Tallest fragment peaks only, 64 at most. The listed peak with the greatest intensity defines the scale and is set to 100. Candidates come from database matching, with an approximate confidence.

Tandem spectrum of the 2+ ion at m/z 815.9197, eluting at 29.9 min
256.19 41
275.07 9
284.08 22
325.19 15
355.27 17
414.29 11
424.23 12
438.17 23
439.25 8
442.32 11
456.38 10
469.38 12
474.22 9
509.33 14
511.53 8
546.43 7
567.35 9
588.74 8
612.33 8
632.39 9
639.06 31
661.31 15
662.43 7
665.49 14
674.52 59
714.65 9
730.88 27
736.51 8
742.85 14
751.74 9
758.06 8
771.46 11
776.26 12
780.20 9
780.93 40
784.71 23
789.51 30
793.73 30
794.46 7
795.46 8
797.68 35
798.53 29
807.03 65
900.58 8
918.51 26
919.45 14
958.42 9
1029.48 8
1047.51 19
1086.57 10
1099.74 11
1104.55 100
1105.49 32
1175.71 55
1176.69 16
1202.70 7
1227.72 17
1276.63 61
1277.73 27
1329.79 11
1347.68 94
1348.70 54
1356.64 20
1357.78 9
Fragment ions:
| m/z | ion |
|---|---|
| 275.07 | y3 +GAK |
| 661.31 | y6 +EQE |
| 789.51 | y7 +K |
| 918.51 | y8 +E |
| 1047.51 | y9 +E |
| 1104.55 | y10 +G |
| 1175.71 | y11 +A |
| 588.74 | y11^2 |
| 1276.63 | y12 +T |
| 639.06 | y12^2 |
| 1347.68 | y13 +A |
| 674.52 | y13^2 |
| 730.88 | y14^2 +L |
| 284.08 | b2 +[Carbamidomethyl]-LL |
| 355.27 | b3 +A |
| 456.38 | b4 +T |
| 1227.72 | b11 |
| 1356.64 | b12 +E |
| 742.85 | b14^2 +GA |
| 771.46 | y7-18 |
| 900.58 | y8-18 |
| 1029.48 | y9-18 |
| 1086.57 | y10-18 |
| 665.49 | y13-18^2 |
| 509.33 | b5-18 |
| 567.35 | b6-17 |
| 256.19 | a2 |
| 807.03 | parent-18^2 |
| 662.43 | y6 isotope |
| 919.45 | y8 isotope |
| 1105.49 | y10 isotope |
| 1176.69 | y11 isotope |
| 1277.73 | y12 isotope |
| 1348.70 | y13 isotope |
| 1357.78 | b12 isotope |
Sequences that fit:
- [Carbamidomethyl]-LLATAGEEKEQEGAK, 80%
Measured neutral mass: 1629.825 Da

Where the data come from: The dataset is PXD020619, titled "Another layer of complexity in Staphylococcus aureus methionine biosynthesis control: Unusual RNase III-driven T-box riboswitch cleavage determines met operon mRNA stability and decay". The sample was prepared from Staphylococcus aureus subsp. aureus str. Newman. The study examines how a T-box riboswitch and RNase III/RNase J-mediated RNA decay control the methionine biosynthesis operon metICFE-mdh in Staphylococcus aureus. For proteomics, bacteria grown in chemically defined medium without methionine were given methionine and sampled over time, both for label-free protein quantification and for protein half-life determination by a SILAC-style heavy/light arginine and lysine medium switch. The sample: strain: Newman; material: cells; medium: chemically defined medium without methionine; treatment: methionine addition after methionine deprivation; dose: 10 mM methionine; time: 240 min after methionine addition; method: Orbitrap Elite, label-free. Peptides were produced with trypsin as the protease. Which fragmentation method? CID. Expect fragment mass errors of up to 0.5 m/z.